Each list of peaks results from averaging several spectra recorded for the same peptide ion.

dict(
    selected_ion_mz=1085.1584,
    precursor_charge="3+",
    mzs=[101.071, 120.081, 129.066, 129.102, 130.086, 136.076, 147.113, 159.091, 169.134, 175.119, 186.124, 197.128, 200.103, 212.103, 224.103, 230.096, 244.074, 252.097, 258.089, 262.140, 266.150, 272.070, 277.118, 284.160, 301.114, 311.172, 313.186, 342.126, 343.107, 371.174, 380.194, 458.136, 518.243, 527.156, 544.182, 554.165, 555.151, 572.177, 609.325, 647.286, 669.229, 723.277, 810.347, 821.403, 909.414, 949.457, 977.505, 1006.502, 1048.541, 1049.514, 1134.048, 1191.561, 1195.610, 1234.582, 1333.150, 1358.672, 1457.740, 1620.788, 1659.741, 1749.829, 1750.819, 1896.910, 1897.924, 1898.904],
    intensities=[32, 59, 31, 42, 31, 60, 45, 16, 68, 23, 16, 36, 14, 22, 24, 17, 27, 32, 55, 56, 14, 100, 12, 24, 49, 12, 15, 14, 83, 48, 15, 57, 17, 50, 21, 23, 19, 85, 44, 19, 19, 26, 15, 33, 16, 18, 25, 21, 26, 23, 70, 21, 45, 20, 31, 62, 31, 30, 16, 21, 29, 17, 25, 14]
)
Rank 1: QC(cam)ADNPVSN(deam)PC(cam)LFEYVYFARPDSFIDK (85%) or QC(cam)ADN(deam)PVSNPC(cam)LFEYVYFARPDSFIDK (15%)
Positional isomers that this scan does not fully resolve.
PTMs: carbamidomethylation on C2, deamidation on N9 and carbamidomethylation on C11
Formula: C146H209N35O46S2
Explained intensity: 78%
Protein match: Amidophosphoribosyltransferase (purF, P0AG16)
Explained peaks (first sequence): 272.07 (b2-NH3) | 572.18 (b5-NH3) | 343.11 (b3-NH3) | 1134.05 (y18++) | 169.13 (internal PV-CO) | 1358.67 (y11) | 136.08 (Imm-Y) | 120.08 (Imm-F) | 458.14 (b4-NH3) | 262.14 (y2) | 258.09 (internal PC(cam)) | 301.11 (internal ADN) | 371.17 (internal PC(cam)L) | 147.11 (y1) | 1195.61 (y10) | 609.33 (y5) | 129.10 (y1-H2O) | 197.13 (internal PV) | 821.40 (y7) | 101.07 (a1) | 1333.15 (y22++) | 1457.74 (y12) | 130.09 (y1-NH3) | 1620.79 (y13) | 1750.82 (y14 iso1) | 1048.54 (y9) | 977.51 (y8) | 1897.92 (y15 iso1) | 284.16 (internal PVS) | 212.10 (internal NP) | 1191.56 (y19++) | 1749.83 (y14) | 669.23 (b6-NH3) | 647.29 (internal PC(cam)LFE) | 518.24 (internal PC(cam)LF) | 230.10 (internal PC(cam)-CO) | 1896.91 (y15) | 810.35 (internal PC(cam)LFEY) | 266.15 (internal PVS-H2O) | 342.13 (b3-H2O) | 1898.90 (y15 iso2) | 311.17 (internal NPV) | 277.12 (internal FE)

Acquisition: Sample source (organism): Escherichia coli. MS/MS fragmentation: HCD.